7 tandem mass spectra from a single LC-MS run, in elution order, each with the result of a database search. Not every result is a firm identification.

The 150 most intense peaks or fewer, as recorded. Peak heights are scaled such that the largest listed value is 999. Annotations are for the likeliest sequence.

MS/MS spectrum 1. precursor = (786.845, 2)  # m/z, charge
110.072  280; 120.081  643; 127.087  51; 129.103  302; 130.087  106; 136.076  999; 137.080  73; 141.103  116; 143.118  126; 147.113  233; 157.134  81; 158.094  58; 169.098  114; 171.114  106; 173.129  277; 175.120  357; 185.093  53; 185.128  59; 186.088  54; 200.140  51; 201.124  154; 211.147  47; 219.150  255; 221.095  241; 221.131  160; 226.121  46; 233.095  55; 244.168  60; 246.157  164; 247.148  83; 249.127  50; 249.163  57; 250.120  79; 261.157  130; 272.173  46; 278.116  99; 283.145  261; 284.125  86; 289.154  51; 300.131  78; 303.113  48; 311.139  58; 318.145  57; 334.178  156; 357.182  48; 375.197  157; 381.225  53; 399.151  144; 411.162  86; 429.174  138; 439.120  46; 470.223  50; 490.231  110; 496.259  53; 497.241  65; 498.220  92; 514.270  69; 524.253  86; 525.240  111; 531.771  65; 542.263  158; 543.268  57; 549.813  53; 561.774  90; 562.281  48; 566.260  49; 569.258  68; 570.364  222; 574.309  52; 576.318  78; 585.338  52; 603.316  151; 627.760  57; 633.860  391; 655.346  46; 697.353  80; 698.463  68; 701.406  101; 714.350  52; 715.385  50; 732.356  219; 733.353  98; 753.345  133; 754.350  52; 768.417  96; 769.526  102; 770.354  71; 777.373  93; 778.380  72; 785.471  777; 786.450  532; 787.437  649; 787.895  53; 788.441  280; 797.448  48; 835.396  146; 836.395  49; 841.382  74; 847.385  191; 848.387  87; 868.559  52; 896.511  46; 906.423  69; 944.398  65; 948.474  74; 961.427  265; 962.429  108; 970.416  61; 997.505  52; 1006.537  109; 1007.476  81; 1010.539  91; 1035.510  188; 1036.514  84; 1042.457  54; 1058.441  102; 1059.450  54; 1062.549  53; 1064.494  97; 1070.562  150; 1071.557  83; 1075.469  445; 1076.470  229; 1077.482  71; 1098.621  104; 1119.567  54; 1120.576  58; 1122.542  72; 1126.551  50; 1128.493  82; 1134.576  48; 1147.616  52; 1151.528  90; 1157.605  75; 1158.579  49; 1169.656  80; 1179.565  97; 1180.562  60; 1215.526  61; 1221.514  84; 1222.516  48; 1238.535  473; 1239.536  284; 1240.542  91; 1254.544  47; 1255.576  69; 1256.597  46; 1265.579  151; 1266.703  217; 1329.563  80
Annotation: 175.120 = y1 +R; 246.157 = y2 +A; 375.197 = y3 +E; 490.231 = y4 +D; 603.316 = y5 +L; 732.356 = y6 +E; 847.385 = y7 +D; 961.427 = y8 +N; 1075.469 = y9 +N; 1238.535 = y10 +Y; 221.095 = b2 +YG; 334.178 = b3 +I; 497.241 = b4 +Y; 158.094 = y1-NH3; 714.350 = y6-H2O; 944.398 = y8-NH3; 1058.441 = y9-NH3; 1221.514 = y10-NH3; 136.076 = immonium Y; 137.080 = immonium Y isotope; 733.353 = y6 isotope; 848.387 = y7 isotope; 962.429 = y8 isotope; 1059.450 = y9-NH3 isotope; 1076.470 = y9 isotope; 1077.482 = y9 2nd isotope; 1222.516 = y10-NH3 isotope; 1239.536 = y10 isotope; 1240.542 = y10 2nd isotope
Suggested sequence: YGIYNNDELDEAR at M+1
Reliability: 0.90
Mods: none
Formula: C67H98N18O26
Theoretical neutral mass: 1570.6900 Da
Matched intensity: 29%
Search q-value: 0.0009
Order not fixed by the main ion series: Y1-G2

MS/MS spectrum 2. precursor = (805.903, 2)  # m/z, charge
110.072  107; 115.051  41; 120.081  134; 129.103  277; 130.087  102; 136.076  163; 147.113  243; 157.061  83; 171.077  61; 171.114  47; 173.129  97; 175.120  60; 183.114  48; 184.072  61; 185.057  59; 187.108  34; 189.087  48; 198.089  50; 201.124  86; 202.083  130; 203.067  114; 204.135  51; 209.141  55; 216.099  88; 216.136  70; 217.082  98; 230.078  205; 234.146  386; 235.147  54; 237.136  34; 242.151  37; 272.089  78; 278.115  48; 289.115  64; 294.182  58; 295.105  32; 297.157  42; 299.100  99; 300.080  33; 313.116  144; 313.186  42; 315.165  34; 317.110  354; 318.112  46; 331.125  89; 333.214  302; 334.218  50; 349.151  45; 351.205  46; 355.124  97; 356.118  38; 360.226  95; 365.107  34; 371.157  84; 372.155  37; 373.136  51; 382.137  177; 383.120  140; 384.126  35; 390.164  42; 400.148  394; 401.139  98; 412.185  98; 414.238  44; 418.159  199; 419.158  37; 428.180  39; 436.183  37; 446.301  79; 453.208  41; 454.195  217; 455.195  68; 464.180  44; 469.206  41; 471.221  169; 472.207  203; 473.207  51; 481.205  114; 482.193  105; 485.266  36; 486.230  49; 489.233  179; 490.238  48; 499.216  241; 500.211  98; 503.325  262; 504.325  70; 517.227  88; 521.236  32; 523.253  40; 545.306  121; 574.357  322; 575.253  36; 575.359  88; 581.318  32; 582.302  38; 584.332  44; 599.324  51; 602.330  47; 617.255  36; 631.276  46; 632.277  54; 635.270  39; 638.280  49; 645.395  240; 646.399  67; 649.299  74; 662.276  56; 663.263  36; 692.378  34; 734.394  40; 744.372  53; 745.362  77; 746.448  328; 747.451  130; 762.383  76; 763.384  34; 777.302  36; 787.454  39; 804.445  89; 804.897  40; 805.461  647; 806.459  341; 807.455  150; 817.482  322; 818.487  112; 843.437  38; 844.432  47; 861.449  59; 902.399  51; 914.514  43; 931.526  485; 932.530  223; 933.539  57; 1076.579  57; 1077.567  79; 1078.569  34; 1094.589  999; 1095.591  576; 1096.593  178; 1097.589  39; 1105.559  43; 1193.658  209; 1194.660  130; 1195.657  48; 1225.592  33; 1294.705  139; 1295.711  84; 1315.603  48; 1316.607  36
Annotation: 147.113 = y1 +K; 234.146 = y2 +S; 333.214 = y3 +V; 446.301 = y4 +I; 503.325 = y5 +G; 574.357 = y6 +A; 645.395 = y7 +A; 746.448 = y8 +T; 817.482 = y9 +A; 931.526 = y10 +N; 1094.589 = y11 +Y; 1193.658 = y12 +V; 1294.705 = y13 +T; 202.083 = b2 +SN; 317.110 = b3 +N(+0.98); 418.159 = b4 +T; 517.227 = b5 +V; 129.103 = y1-H2O; 130.087 = y1-NH3; 216.136 = y2-H2O; 1076.579 = y11-H2O; 1077.567 = y11-NH3; 184.072 = b2-H2O; 185.057 = b2-NH3; 299.100 = b3-H2O; 400.148 = b4-H2O; 499.216 = b5-H2O; 662.276 = b6-H2O; 663.263 = b6-NH3; 777.302 = b7-NH3; 289.115 = a3; 390.164 = a4; 489.233 = a5; 171.114 = internal GI; 173.129 = internal TV-CO; 183.114 = internal TV-H2O; 187.108 = internal VS; 189.087 = internal N(+0.98)T-CO; 201.124 = internal TV; 217.082 = internal N(+0.98)T; 230.078 = internal NN(+0.98); 242.151 = internal AGI; 278.115 = internal YN; 313.116 = internal NN(+0.98)T-H2O; 313.186 = internal AAGI; 315.165 = internal ATAA; 331.125 = internal NN(+0.98)T; 349.151 = internal YNA; 136.076 = immonium Y; 235.147 = y2 isotope; 318.112 = b3 isotope; 334.218 = y3 isotope; 419.158 = b4 isotope; 490.238 = a5 isotope; 504.325 = y5 isotope; 575.359 = y6 isotope; 646.399 = y7 isotope; 747.451 = y8 isotope; 818.487 = y9 isotope; 932.530 = y10 isotope; 933.539 = y10 2nd isotope; 1078.569 = y11-NH3 isotope; 1095.591 = y11 isotope; 1096.593 = y11 2nd isotope; 1097.589 = y11 3rd isotope; 1194.660 = y12 isotope; 1195.657 = y12 2nd isotope; 1295.711 = y13 isotope
Suggested sequence: SNN(+0.98)TVYNATAAGIVSK
Reliability: 0.80
Runners-up: SN(+0.98)NTVYNATAAGIVSK (confidence 0.20)

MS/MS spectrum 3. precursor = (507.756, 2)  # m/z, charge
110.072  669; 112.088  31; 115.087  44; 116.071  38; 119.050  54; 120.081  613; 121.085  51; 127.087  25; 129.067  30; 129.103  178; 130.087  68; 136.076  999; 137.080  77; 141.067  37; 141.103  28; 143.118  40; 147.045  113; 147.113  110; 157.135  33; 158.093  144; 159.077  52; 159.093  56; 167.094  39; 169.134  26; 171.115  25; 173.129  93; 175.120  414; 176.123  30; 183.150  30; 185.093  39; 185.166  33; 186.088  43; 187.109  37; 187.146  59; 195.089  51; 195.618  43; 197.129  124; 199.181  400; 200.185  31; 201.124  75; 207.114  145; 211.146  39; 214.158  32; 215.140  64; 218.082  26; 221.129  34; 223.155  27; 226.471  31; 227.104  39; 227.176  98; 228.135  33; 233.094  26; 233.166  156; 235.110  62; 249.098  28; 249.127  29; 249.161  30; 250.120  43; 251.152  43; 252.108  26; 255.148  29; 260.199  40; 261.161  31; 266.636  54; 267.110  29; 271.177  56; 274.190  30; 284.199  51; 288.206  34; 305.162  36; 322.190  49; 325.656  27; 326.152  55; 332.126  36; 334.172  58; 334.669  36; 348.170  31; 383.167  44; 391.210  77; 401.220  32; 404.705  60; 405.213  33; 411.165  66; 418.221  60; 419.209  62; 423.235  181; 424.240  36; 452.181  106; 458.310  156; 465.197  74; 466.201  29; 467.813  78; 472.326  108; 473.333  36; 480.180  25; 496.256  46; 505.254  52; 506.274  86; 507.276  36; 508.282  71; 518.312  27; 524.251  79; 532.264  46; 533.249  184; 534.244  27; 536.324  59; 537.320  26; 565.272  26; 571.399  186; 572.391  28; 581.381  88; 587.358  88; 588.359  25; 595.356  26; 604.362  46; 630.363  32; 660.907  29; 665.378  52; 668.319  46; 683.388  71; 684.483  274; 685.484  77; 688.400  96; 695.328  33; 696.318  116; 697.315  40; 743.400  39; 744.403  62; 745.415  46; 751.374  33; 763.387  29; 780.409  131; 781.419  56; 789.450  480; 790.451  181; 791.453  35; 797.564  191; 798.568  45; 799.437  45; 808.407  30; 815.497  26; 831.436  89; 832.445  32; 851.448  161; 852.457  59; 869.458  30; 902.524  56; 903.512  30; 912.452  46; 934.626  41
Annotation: 175.120 = y1 +R; 322.190 = y2 +F; 423.235 = y3 +T; 536.324 = y4 +L; 683.388 = y5 +F; 780.409 = y6 +D(-18.01); 851.448 = y7 +A; 235.110 = b2 +YA; 332.126 = b3 +D(-18.01); 158.093 = y1-NH3; 305.162 = y2-NH3; 518.312 = y4-H2O; 665.378 = y5-H2O; 763.387 = y6-NH3; 207.114 = a2; 112.088 = immonium R-NH3; 120.081 = immonium F; 136.076 = immonium Y; 121.085 = immonium F isotope; 137.080 = immonium Y isotope; 176.123 = y1 isotope; 424.240 = y3 isotope; 781.419 = y6 isotope; 852.457 = y7 isotope
Suggested sequence: YAD(-18.01)FLTFR
Reliability: 0.90
Mods: dehydration on D3
Formula: C50H67N11O12
Theoretical neutral mass: 1013.4971 Da
Matched intensity: 29%
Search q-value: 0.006
Order not fixed by the main ion series: none

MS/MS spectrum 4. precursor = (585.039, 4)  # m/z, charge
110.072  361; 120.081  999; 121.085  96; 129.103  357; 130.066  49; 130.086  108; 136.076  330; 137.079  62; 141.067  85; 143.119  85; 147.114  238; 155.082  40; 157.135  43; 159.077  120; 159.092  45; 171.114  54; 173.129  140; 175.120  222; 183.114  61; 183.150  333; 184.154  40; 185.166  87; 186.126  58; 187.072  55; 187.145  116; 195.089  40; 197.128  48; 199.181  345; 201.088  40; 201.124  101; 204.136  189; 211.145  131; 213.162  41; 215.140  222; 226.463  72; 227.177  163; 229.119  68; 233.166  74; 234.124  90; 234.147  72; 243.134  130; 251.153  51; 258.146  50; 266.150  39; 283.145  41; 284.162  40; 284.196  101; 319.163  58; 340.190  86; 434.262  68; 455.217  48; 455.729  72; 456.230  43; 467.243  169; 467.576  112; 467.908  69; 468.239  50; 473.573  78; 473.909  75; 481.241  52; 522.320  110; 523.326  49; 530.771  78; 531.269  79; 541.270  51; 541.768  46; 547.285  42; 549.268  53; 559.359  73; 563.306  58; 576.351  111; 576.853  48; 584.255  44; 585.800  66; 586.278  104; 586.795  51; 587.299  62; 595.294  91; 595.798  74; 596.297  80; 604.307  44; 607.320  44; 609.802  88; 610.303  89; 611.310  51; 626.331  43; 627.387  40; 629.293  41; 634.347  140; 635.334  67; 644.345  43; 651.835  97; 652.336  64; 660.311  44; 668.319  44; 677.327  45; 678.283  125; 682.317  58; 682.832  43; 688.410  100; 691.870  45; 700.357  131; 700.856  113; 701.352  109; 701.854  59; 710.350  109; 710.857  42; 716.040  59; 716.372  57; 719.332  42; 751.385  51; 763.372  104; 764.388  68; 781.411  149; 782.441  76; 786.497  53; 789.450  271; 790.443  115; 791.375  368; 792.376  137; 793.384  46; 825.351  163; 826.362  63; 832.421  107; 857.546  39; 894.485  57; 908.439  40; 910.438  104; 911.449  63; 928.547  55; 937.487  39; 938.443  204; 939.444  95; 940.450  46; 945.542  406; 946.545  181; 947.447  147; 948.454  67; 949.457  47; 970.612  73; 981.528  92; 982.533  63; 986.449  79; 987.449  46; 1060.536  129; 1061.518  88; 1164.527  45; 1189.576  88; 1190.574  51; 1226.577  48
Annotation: 147.114 = y1 +K; 204.136 = y2 +G; 319.163 = y3 +N(+0.98); 604.307 = y5 +RE; 719.332 = y6 +D; 832.421 = y7 +L; 947.447 = y8 +D; 1060.536 = y9 +L; 530.771 = y9(2+); 1189.576 = y10 +E; 595.294 = y10(2+); 651.835 = y11(2+) +L; 700.357 = y12(2+) +P; 467.243 = y12(3+); 791.375 = b6; 938.443 = b7 +F; 129.103 = y1-H2O; 130.086 = y1-NH3; 186.126 = y2-H2O; 340.190 = internal PLE; 120.081 = immonium F; 136.076 = immonium Y; 121.085 = immonium F isotope; 137.079 = immonium Y isotope; 467.576 = y12(3+) isotope; 467.908 = y12(3+) 2nd isotope; 468.239 = y12(3+) 3rd isotope; 531.269 = y9(2+) isotope; 595.798 = y10(2+) isotope; 596.297 = y10(2+) 2nd isotope; 652.336 = y11(2+) isotope; 700.856 = y12(2+) isotope; 701.352 = y12(2+) 2nd isotope; 701.854 = y12(2+) 3rd isotope; 792.376 = b6 isotope; 793.384 = b6 2nd isotope; 939.444 = b7 isotope; 940.450 = b7 2nd isotope; 948.454 = y8 isotope; 949.457 = y8 2nd isotope; 1190.574 = y10 isotope
Suggested sequence: INDRYEFPLELDLDREN(+0.98)GK
Reliability: 0.98
Mods: deamidation on N17
Formula: C102H157N27O36
Theoretical neutral mass: 2336.1285 Da
Matched intensity: 37%
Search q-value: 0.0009
Order not fixed by the main ion series: I1-E6, R15-E16

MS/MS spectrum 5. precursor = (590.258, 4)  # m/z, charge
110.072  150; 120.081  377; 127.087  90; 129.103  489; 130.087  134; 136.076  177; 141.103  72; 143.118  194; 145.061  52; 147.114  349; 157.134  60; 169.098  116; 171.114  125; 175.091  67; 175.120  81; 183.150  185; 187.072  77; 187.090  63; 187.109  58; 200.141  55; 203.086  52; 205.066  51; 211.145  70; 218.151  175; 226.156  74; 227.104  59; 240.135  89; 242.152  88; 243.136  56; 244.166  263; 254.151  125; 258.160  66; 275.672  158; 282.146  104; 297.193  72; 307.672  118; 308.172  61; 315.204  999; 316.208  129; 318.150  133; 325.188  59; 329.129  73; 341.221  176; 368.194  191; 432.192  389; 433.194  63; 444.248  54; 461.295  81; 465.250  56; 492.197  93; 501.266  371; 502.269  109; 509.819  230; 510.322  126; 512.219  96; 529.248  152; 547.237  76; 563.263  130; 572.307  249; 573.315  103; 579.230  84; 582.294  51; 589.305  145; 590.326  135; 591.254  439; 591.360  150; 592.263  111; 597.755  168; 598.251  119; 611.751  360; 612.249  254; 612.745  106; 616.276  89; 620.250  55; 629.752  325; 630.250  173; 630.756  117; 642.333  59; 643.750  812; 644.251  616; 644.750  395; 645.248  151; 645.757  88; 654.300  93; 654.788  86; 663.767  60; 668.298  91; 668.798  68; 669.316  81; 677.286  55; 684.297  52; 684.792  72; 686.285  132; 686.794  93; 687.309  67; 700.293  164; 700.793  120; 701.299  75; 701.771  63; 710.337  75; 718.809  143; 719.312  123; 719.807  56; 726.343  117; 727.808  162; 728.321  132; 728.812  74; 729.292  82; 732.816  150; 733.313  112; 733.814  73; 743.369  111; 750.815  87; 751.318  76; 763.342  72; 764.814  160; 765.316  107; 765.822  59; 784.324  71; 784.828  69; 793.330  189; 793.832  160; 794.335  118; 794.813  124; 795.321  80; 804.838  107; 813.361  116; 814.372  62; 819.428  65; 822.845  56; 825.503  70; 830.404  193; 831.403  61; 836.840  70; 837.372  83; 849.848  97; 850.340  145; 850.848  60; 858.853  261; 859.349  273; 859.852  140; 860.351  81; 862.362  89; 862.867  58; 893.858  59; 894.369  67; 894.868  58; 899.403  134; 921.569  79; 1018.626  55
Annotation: 147.114 = y1 +K; 218.151 = y2 +A; 315.204 = y3 +P; 444.248 = y4 +E; 501.266 = y5 +G; 572.307 = y6 +A; 743.369 = y8 +GN; 830.404 = y9 +S; 684.297 = y14(2+); 727.808 = y15(2+) +S; 793.330 = y16(2+) +M; 858.853 = y17(2+) +M; 205.066 = b2 +M(+15.99)G; 318.150 = b3 +I; 432.192 = b4 +N; 529.248 = b5 +P; 642.333 = b6 +I; 129.103 = y1-H2O; 130.087 = y1-NH3; 200.141 = y2-H2O; 297.193 = y3-H2O; 669.316 = y7-NH3; 726.343 = y8-NH3; 611.751 = y12-NH3(2+); 718.809 = y15-H2O(2+); 784.324 = y16-H2O(2+); 849.848 = y17-H2O(2+); 850.340 = y17-NH3(2+); 254.151 = b3-CH4SO; 368.194 = b4-CH4SO; 465.250 = b5-CH4SO; 512.219 = b5-NH3; 325.188 = internal INP; 316.208 = y3 isotope; 433.194 = b4 isotope; 502.269 = y5 isotope; 573.315 = y6 isotope; 612.249 = y12-NH3(2+) isotope; 612.745 = y12-NH3(2+) 2nd isotope; 684.792 = y14(2+) isotope; 719.312 = y15-H2O(2+) isotope; 784.828 = y16-H2O(2+) isotope; 793.832 = y16(2+) isotope; 794.335 = y16(2+) 2nd isotope; 831.403 = y9 isotope; 850.848 = y17-NH3(2+) isotope; 859.349 = y17(2+) isotope; 859.852 = y17(2+) 2nd isotope; 860.351 = y17(2+) 3rd isotope
Suggested sequence: M(+15.99)GINPIMMSAGELESGNAGEPAK with a calcium ion in place of two protons (+37.947 Da) (unlocalised)
Reliability: 0.90

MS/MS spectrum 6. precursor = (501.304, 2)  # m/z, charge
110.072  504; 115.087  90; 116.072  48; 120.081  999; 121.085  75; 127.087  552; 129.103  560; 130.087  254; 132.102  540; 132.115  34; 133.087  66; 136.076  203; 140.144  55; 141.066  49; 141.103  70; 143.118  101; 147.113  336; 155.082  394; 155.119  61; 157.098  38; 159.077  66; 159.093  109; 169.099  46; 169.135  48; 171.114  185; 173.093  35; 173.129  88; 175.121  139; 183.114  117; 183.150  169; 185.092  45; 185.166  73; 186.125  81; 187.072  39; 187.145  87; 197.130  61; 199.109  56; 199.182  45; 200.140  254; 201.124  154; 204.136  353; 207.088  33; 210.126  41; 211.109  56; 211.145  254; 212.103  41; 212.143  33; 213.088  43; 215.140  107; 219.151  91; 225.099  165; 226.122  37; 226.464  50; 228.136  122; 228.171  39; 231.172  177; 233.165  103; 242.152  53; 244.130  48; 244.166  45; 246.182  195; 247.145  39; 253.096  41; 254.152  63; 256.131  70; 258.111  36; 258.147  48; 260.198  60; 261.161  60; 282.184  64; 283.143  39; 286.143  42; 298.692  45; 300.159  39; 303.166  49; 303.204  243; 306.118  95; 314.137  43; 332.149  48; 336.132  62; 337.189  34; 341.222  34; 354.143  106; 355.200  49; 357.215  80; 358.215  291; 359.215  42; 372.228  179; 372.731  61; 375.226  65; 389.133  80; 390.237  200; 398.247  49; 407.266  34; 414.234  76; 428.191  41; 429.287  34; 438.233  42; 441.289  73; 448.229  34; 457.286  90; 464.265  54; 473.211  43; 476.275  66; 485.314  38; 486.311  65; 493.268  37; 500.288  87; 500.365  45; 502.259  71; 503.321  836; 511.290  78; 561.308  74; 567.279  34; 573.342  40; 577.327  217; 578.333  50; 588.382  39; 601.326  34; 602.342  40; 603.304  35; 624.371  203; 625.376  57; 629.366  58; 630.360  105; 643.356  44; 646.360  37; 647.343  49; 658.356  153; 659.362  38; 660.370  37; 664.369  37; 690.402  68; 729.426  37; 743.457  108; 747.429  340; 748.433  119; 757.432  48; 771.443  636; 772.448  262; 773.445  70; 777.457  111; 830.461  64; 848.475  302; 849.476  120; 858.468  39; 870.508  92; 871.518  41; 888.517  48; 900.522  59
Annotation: 132.102 = y1 +L; 231.172 = y2 +V; 588.382 = y5 +PLF; 888.517 = y8 +GDK; 171.114 = b2 +LG; 286.143 = b3 +D; 414.234 = b4 +K; 511.290 = b5 +P; 624.371 = b6 +L; 771.443 = b7 +F; 870.508 = b8 +V; 199.109 = b4-NH3(2+); 247.145 = b5-H2O(2+); 143.118 = a2; 258.147 = a3; 358.215 = internal PLF; 457.286 = internal PLFV; 486.311 = internal KPLF; 120.081 = immonium F; 121.085 = immonium F isotope; 359.215 = internal PLF isotope; 625.376 = b6 isotope; 772.448 = b7 isotope; 773.445 = b7 2nd isotope; 871.518 = b8 isotope
Suggested sequence: LGDKPLFVL
Reliability: 0.99
Mods: none
Formula: C49H80N10O12
Theoretical neutral mass: 1000.5957 Da
Matched intensity: 25%
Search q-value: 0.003
Order not fixed by the main ion series: none

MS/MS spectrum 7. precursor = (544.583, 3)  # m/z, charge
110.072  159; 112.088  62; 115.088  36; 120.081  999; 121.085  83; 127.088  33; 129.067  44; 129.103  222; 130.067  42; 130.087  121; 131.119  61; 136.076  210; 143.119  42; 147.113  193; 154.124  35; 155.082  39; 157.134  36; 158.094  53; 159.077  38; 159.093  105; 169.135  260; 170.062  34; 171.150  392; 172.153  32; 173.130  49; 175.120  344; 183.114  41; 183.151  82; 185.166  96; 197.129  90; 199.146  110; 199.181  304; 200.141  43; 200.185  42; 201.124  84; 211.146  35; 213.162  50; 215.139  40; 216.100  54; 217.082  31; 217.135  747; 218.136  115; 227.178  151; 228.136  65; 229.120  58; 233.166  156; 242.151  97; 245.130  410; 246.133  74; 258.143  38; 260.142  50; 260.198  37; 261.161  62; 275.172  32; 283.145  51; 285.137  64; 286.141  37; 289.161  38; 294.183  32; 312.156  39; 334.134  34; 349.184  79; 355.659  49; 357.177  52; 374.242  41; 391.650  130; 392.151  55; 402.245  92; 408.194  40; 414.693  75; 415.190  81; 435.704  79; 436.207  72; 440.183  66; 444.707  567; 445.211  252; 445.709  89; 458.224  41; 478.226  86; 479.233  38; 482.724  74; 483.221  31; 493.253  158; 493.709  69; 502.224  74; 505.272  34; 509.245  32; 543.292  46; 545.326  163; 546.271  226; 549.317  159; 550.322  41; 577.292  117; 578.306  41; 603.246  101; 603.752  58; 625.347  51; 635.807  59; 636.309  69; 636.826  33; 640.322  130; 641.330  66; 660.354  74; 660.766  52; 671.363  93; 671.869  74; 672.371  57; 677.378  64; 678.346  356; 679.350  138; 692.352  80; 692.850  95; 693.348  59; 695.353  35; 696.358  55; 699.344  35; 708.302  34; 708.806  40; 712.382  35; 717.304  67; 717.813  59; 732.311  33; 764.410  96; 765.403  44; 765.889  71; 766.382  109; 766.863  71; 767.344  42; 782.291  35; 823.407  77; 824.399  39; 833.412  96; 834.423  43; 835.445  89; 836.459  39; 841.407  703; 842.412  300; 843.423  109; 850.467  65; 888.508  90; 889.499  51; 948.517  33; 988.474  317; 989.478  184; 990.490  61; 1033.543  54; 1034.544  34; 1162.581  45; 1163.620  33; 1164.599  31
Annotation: 175.120 = y1 +R; 493.253 = y5; 640.322 = y6 +F; 850.467 = y8 +PL; 502.224 = y9(2+) +D(+37.95); 603.246 = y11(2+) +SD; 660.766 = y12(2+) +D; 717.304 = y13(2+) +L; 199.146 = b2 +VV; 782.291 = b7; 158.094 = y1-NH3; 312.156 = y6-NH3(2+); 493.709 = y9-NH3(2+); 708.302 = y13-H2O(2+); 708.806 = y13-NH3(2+); 171.150 = a2; 112.088 = immonium R-NH3; 120.081 = immonium F; 121.085 = immonium F isotope; 172.153 = a2 isotope; 603.752 = y11(2+) isotope; 641.330 = y6 isotope
Suggested sequence: VVLDSDDPLFGGFGR with a calcium ion in place of two protons (+37.947 Da); the site is not settled
Reliability: 0.75

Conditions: Cleaved with trypsin. Fragmentation: HCD.